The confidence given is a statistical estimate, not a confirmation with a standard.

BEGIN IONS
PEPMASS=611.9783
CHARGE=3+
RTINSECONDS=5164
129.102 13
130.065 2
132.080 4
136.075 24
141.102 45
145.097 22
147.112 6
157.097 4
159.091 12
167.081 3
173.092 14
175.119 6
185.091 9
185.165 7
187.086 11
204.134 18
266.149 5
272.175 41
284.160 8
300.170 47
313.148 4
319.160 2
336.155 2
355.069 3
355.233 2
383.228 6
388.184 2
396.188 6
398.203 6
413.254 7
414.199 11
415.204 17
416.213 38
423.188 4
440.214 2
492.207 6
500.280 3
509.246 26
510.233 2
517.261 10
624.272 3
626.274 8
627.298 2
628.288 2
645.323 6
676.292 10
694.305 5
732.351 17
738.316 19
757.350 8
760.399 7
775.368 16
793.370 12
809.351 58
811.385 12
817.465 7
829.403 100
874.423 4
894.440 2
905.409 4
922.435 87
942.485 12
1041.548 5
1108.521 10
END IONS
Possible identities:
#1 TAYSSPSVVLPSQTPDGK (99%)
Chemical formula: C80H128N20O29
Share of listed intensity explained: 48%
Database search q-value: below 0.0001
Precursor neutral mass: 1832.913 Da
Ion assignments: 129.102 y1-H2O; 136.075 imm. Y; 145.097 a2; 147.112 y1; 157.097 internal SP-CO; 167.081 internal SP-H2O; 173.092 b2; 185.091 internal SP; 204.134 y2; 266.149 internal PSV-H2O; 284.160 internal PSV; 313.148 internal PSQ; 319.160 y3; 336.155 b3; 383.228 internal PSVV; 398.203 y4-H2O; 414.199 internal PSQT; 415.204 y8^2; 416.213 y4; 423.188 b4; 492.207 b5-H2O; 517.261 y5; 626.274 internal PSQTPD; 628.288 y6-NH3; 645.323 y6; 676.292 b7-H2O; 694.305 b7; 732.351 y7; 793.370 b8; 811.385 y8-H2O; 829.403 y8; 874.423 b9-H2O; 942.485 y9; 1041.548 y10

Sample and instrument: Taxonomy: Saccharomyces cerevisiae. Sample details: material: whole cell lysate, affinity pulldown eluate; medium: YPD; time: mid-exponential phase. Digest: trypsin. Source instrument: Q Exactive.